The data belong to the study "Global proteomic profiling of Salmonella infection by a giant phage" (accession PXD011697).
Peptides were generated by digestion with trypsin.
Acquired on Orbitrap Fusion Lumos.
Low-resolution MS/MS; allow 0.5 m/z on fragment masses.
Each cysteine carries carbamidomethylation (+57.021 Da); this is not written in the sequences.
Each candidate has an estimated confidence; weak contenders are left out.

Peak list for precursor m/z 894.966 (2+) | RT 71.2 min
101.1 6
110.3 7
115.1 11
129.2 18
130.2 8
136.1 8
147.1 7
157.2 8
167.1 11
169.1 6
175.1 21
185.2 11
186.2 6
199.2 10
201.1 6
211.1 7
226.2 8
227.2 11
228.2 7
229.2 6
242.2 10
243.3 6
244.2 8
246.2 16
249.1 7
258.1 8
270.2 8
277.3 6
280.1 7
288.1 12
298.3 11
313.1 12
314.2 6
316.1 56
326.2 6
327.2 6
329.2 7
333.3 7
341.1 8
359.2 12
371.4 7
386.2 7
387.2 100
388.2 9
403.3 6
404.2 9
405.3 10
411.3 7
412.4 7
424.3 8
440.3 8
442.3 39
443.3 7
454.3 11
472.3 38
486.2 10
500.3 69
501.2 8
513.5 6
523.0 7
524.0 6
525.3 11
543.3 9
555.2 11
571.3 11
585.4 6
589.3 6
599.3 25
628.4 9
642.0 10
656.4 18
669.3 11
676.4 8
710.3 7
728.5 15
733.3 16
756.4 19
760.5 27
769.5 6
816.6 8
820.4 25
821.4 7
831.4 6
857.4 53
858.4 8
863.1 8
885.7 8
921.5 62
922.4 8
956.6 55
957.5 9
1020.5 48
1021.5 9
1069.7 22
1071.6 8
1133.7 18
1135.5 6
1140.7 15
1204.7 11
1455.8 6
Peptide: VGIPW[+31.9898]AIVTSGSM[+15.9949]PVAR
Conf.: very likely
PTMs: dioxidation on W5 and oxidation on M13
Chemical formula: C79H129N21O24S
Share of listed intensity explained: 31%
Cleavages seen: 12 of 16
Neutral mass: 1787.917 Da
Fragment assignments: {"y9": 921.5, "y10": 1020.5, "y4": 442.3, "y14++": 760.5, "y8": 820.4, "y1": 175.1, "y11": 1133.7, "b6": 656.4, "a2": 129.2, "y2": 246.2, "y7": 733.3, "y5-H2O": 571.3, "y12": 1204.7, "a3": 242.2, "a6": 628.4, "y10 13C": 1021.5, "b3": 270.2, "y4-H2O": 424.3, "y9 13C": 922.4, "y6": 676.4, "y8 13C": 821.4, "y4 13C": 443.3, "b5": 585.4, "y5": 589.3, "y3-H2O": 327.2, "b7": 769.5}